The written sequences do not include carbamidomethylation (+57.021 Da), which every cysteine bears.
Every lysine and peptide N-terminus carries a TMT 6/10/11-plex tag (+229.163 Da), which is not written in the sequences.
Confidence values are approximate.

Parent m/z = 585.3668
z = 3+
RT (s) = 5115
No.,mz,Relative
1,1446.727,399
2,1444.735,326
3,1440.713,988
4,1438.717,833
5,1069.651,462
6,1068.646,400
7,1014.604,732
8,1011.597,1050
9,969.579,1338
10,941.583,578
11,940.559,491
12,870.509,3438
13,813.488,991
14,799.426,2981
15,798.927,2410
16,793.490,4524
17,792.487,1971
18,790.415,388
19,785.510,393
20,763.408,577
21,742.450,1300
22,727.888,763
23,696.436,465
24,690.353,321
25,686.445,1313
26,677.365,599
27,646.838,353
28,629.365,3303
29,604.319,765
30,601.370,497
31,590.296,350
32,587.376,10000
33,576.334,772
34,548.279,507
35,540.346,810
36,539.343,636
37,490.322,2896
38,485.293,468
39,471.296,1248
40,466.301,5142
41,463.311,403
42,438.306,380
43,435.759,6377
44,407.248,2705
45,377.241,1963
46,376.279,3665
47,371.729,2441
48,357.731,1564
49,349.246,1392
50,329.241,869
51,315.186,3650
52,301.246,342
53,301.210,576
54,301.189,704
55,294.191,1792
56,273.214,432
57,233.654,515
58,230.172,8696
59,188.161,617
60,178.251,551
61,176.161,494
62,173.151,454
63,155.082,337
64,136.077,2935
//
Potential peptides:
* VHYLAGVVVPNK: 99%
Elemental formula: C77[13C]8H138N18[15N]2O19
Monoisotopic mass: 1753.0656 Da
Precursor mass error: +7.4 ppm
Share of listed intensity explained: 66%
Bond coverage: 11 of 11
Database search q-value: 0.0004
Taxon: Desulfitobacterium hafniense
Neutral mass: 1753.079 Da
Stretches of unproven order: none
Matched peaks: 136.077 is Y immonium, 230.172 is whole tag, 233.654 is b2++, 294.191 is y3++, 301.246 is a1, 315.186 is b3++, 329.241 is b1, 371.729 is b4++, 376.279 is y1, 407.248 is b5++, 435.759 is b6++, 438.306 is a2, 466.301 is b2, 485.293 is b7++, 490.322 is y2, 587.376 is y3, 601.370 is a3, 629.365 is b3, 686.445 is y4, 742.450 is b4, 785.510 is y5, 813.488 is b5, 870.509 is b6, 941.583 is a7, 969.579 is b7, 1068.646 is b8, 1069.651 is b8 M+1

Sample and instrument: Species: Desulfitobacterium hafniense DCB-2. Sample details: strain: DCB-2; material: cells; extract: OFF-Gel peptide fraction; fraction: 12. The digesting enzyme was trypsin. Measured on Orbitrap Fusion Lumos (HCD).